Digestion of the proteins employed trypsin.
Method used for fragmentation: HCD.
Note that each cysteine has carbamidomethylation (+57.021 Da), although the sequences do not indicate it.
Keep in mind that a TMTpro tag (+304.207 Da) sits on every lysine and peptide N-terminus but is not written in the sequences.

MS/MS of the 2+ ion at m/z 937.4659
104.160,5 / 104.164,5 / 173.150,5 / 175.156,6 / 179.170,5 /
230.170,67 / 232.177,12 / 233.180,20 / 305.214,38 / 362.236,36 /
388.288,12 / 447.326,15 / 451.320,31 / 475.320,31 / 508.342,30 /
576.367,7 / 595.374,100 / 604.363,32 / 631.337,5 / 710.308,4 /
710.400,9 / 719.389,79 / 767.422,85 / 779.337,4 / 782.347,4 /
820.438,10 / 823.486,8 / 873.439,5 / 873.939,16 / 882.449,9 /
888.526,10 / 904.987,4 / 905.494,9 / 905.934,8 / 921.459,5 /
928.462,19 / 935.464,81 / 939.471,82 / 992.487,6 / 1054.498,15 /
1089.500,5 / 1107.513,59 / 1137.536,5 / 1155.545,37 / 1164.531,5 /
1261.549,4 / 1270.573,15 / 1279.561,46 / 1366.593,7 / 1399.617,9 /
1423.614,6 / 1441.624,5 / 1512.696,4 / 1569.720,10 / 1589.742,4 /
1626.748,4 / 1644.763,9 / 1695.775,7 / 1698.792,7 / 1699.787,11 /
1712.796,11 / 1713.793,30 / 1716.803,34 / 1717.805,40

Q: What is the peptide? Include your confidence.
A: GLEDTDGDGDSGK (confidence 99%)

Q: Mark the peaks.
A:
ion	m/z
y(1)	451.320
y(2)	508.342
y(3)	595.374
y(4)	710.400
y(5)	767.422
y(6)	882.449
y(7)	939.471
y(8)	1054.498
y(9)	1155.545
y(10)	1270.573
y(11)	1399.617
y(12)	1512.696
b(1)	362.236
b(2)	475.320
b(3)	604.363
b(4)	719.389
b(5)	820.438
b(6)	935.464
b(7)	992.487
b(8)	1107.513
b(9)	1164.531
b(10)	1279.561
b(11)	1366.593
b(12)	1423.614
y(7)-H2O	921.459
y(9)-H2O	1137.536
b(8)-H2O	1089.500
b(10)-H2O	1261.549
a(2)	447.326
a(3)	576.367
p-H2O²⁺	928.462
cleaved tag	305.214

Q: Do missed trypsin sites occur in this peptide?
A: Missed sites: 0.

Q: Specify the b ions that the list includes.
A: b1, b2, b3, b4, b5, b6, b7, b8, b9, b10, b11 and b12.